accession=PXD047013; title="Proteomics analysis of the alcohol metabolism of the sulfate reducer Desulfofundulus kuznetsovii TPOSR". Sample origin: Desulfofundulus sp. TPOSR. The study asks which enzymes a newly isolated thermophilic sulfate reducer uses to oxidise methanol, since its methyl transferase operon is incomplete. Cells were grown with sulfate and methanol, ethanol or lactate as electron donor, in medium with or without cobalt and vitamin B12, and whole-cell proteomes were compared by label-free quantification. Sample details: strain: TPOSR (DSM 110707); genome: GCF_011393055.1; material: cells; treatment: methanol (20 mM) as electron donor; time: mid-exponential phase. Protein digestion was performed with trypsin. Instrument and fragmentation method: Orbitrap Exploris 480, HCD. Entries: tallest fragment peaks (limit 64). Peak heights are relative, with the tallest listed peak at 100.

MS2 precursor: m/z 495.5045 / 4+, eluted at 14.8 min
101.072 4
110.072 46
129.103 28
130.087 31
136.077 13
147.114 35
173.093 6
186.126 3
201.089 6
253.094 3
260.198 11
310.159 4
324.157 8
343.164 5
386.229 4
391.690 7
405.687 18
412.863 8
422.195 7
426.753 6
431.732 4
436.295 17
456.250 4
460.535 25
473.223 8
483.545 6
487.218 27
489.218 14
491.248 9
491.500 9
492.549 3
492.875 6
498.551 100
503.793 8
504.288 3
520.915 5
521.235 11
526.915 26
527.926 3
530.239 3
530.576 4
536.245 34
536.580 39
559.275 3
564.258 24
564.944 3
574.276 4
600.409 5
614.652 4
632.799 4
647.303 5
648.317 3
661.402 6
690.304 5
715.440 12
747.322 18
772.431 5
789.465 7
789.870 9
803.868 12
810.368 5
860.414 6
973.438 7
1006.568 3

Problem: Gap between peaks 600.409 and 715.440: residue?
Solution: Difference 115.031, in line with aspartate (D) (residue mass 115.027).

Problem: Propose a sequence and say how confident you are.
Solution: {"HDRTHYYPGHDNLLIK": "99%"}

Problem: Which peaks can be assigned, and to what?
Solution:
m/z 498.551: b12³⁺
m/z 110.072: imm(H)
m/z 536.580: b13³⁺ 13C
m/z 147.114: y1
m/z 536.245: b13³⁺
m/z 130.087: y1-NH3
m/z 129.103: y1-H2O
m/z 487.218: b7²⁺
m/z 460.535: b11³⁺
m/z 564.258: b9²⁺
m/z 405.687: b6²⁺
m/z 747.322: b12²⁺
m/z 136.077: imm(Y)
m/z 803.868: b13²⁺
m/z 715.440: y6
m/z 260.198: y2
m/z 491.500: prec-NH3⁴⁺ 13C
m/z 491.248: prec-NH3⁴⁺
m/z 503.793: y9²⁺
m/z 324.157: b5²⁺
m/z 973.438: b7
m/z 422.195: b10³⁺
m/z 860.414: b14²⁺
m/z 426.753: y7²⁺
m/z 343.164: internal-DNL
m/z 647.303: b5
m/z 690.304: b11²⁺
m/z 810.368: b6
m/z 600.409: y5
m/z 456.250: internal-DNLL
m/z 614.652: y15³⁺
m/z 1006.568: y9
m/z 253.094: b2